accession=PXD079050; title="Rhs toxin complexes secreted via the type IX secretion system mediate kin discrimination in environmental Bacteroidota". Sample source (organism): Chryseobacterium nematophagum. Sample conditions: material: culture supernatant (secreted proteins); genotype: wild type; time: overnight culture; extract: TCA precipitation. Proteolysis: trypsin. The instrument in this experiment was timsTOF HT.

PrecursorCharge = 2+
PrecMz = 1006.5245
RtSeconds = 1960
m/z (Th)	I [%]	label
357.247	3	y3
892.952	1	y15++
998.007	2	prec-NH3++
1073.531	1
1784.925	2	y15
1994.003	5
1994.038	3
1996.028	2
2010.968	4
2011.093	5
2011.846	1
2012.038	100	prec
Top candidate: NLTKENEKDSVFSYPIK, 60%
Precursor neutral mass: 2011.034 Da